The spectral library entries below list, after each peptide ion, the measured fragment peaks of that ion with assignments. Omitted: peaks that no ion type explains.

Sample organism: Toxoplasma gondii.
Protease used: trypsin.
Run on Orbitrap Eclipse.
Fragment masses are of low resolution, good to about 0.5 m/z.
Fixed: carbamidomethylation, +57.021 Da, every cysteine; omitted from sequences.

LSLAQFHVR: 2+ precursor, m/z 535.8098
110.00	21	immonium H
173.07	34	a2
175.10	59	y1
183.09	71	b2-H2O
201.14	84	b2
274.13	16	y2
296.22	22	b3-H2O
394.19	25	y3-NH3
411.23	22	y3
479.45	69	y8(2+)
558.42	100	y4
559.42	42	y4+i
686.39	50	y5
687.46	23	y5+i
757.49	100	y6
758.45	37	y6+i
870.58	32	y7
957.69	20	y8
Match confidence: 0.99

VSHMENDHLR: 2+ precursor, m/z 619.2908
110.07	31	immonium H
157.15	2	y1-H2O
159.13	4	a2
175.18	15	y1
187.18	2	b2
288.23	9	y2
296.26	2	a3
306.19	15	b3-H2O
324.22	23	b3
425.34	27	y3
426.28	7	y3+i
455.30	5	b4
517.56	13	y8-H2O(2+)
526.52	100	y8(2+)
540.39	6	y4
541.33	2	y4+i
561.06	13	y9-H2O(2+)
566.38	2	b5-H2O
569.98	50	y9(2+)
584.26	4	b5
610.61	22	precursor-H2O(2+)
654.42	13	y5
655.42	4	y5+i
765.44	5	y6-H2O
783.50	36	y6
784.46	14	y6+i
813.42	5	b7
814.47	2	b7+i
896.52	2	y7-H2O
914.55	62	y7
915.55	26	y7+i
1051.64	6	y8
1052.65	4	y8+i
Match confidence: 0.99